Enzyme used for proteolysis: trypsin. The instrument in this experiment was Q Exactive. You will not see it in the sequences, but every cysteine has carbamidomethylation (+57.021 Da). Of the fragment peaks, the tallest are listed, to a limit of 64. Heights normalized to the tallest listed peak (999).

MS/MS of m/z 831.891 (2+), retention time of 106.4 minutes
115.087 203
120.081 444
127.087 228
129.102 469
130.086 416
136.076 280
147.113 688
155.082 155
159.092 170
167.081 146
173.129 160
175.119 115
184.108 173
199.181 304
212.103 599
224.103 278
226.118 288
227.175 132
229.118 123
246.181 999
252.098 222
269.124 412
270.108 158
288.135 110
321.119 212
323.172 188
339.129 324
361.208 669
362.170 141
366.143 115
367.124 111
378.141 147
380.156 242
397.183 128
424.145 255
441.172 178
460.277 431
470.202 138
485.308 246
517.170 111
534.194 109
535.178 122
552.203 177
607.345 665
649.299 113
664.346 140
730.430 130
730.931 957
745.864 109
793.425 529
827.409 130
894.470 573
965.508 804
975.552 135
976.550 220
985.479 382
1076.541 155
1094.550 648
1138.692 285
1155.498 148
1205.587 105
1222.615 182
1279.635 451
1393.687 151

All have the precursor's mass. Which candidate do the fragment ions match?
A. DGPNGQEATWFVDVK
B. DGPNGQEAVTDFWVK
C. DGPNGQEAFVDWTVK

Answer: A

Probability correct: 0.99
Explained peaks: 120.08 imm. F, 127.09 internal GP-CO, 129.10 y1-H2O, 130.09 y1-NH3, 147.11 y1, 155.08 internal GP, 159.09 imm. W, 184.11 internal PN-CO, 212.10 internal PN, 246.18 y2, 252.10 b3-H2O, 269.12 internal GPN, 270.11 b3, 288.14 internal TW, 361.21 y3, 362.17 internal FVD, 366.14 b4-H2O, 367.12 b4-NH3, 397.18 internal PNGQ, 424.15 b5-NH3, 441.17 b5, 460.28 y4, 552.20 b6-NH3, 607.35 y5, 745.86 y13^2, 793.43 y6, 894.47 y7, 965.51 y8, 1076.54 y9-H2O, 1094.55 y9, 1205.59 y10-NH3, 1222.62 y10, 1279.64 y11, 1393.69 y12